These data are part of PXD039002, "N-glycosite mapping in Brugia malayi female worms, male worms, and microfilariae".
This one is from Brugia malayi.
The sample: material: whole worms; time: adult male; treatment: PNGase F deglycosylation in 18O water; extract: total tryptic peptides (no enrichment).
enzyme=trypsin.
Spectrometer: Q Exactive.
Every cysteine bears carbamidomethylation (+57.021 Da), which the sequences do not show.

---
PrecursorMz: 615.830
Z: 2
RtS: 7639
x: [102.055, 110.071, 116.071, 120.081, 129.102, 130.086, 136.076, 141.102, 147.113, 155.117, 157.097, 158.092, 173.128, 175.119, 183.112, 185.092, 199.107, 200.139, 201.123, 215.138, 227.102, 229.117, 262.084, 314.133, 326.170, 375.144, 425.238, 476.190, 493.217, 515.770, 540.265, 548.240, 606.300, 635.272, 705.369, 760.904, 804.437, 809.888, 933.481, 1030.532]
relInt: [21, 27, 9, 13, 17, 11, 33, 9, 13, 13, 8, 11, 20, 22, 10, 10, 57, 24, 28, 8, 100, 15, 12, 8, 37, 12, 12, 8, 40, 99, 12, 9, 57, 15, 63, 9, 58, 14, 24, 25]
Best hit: LSPEVVLTCGR, probability 99%
PTMs: only the fixed ones
Molecular formula: C52H91N15O17S
Calculated mass: 1229.6438 Da
Backbone bonds with an ion: 7 of 10
Precursor neutral mass: 1229.645 Da
Peaks accounted for: immonium E at 102.055 | internal SP-CO at 157.097 | y1-NH3 at 158.092 | a2 at 173.128 | y1 at 175.119 | b2-H2O at 183.112 | internal SP at 185.092 | internal PE-CO at 199.107 | b2 at 201.123 | internal LT at 215.138 | internal PE at 227.102 | internal EV at 229.117 | internal TC at 262.084 | internal SPE at 314.133 | internal PEV at 326.170 | y3-NH3 at 375.144 | internal PEVV at 425.238 | y4-NH3 at 476.190 | y4 at 493.217 | y9++ at 515.770 | y5 at 606.300 | y6 at 705.369 | y7 at 804.437 | y8 at 933.481 | y9 at 1030.532